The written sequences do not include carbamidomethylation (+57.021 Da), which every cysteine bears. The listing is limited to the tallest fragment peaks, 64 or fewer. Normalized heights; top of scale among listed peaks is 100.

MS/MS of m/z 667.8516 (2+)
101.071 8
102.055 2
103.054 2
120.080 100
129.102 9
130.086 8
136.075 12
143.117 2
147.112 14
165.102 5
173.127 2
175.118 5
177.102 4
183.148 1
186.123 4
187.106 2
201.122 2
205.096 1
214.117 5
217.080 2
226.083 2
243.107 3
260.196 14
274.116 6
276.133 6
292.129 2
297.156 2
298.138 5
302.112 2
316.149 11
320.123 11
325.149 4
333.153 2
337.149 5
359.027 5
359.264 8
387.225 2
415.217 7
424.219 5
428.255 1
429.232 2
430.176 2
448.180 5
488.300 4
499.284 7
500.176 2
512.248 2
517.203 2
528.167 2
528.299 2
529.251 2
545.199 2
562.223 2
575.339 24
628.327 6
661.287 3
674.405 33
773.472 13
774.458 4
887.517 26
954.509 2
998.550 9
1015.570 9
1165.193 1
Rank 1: DGFQNVVSEVLK [0.99]
Protein: CD9 (MEDL_8463, A0A8S3QAL5); Position in protein: 45-56; Organism: Mytilus edulis; Precursor neutral mass: 1333.689 Da
What each peak is: 147.112 y1, 260.196 y2, 359.264 y3, 488.300 y4, 575.339 y5, 674.405 y6, 773.472 y7, 887.517 y8, 1015.570 y9, 320.123 b3, 448.180 b4, 562.223 b5, 661.287 b6, 129.102 y1-H2O, 130.086 y1-NH3, 998.550 y9-NH3, 499.284 y9-H2O 2+, 302.112 b3-H2O, 545.199 b5-NH3, 292.129 a3, 177.102 int. GF-CO, 186.123 int. NV-CO, 187.106 int. VS, 205.096 int. GF, 214.117 int. NV, 217.080 int. SE, 243.107 int. QN, 276.133 int. FQ, 298.138 int. VSE-H2O, 316.149 int. VSE, 333.153 int. GFQ, 415.217 int. VVSE, 429.232 int. SEVL, 101.071 imm(Q), 102.055 imm(E), 120.080 imm(F)

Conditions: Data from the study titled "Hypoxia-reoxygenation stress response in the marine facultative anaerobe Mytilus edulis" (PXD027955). Organism of origin: Mytilus edulis. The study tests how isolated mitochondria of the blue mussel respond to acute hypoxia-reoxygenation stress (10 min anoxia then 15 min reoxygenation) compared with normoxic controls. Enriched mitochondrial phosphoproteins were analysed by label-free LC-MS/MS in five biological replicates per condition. Conditions of this sample: material: digestive gland mitochondria; extract: phosphoprotein enrichment; treatment: hypoxia-reoxygenation (10 min anoxia, 15 min reoxygenation). The digest was prepared with trypsin. Analysis was carried out on Q Exactive.